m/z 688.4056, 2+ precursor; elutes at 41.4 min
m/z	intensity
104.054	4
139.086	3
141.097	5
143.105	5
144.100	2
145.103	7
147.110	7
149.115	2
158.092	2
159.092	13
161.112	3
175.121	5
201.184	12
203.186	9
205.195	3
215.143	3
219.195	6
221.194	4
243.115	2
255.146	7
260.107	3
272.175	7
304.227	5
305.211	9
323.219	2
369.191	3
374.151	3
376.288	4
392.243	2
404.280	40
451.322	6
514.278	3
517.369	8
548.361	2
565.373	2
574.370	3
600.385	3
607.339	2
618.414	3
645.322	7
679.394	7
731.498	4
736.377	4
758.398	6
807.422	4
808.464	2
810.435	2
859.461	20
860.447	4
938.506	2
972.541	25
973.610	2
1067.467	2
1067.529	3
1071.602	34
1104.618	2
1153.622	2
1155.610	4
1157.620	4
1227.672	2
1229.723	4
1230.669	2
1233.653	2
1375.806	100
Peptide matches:
* [+304.2054]-VITIMQNPR (firm)
Calculated mass: 1374.7960 Da | Error: +0.5 ppm | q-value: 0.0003 | Taxon: Homo sapiens | Neutral mass: 1374.797 Da | Order taken from the database: Q6-N7
Identified fragments: 104.054 -> imm M, 158.092 -> y1-NH3, 175.121 -> y1, 255.146 -> y2-NH3, 272.175 -> y2, 369.191 -> y3-NH3, 374.151 -> MQN internal, 376.288 -> a1, 404.280 -> b1, 514.278 -> y4, 517.369 -> b2, 618.414 -> b3, 645.322 -> y5, 679.394 -> p-H2O²⁺, 731.498 -> b4, 758.398 -> y6, 859.461 -> y7, 972.541 -> y8, 1104.618 -> b7

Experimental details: The sample originates from Homo sapiens. Proteolysis: trypsin. Which instrument? TripleTOF 5600.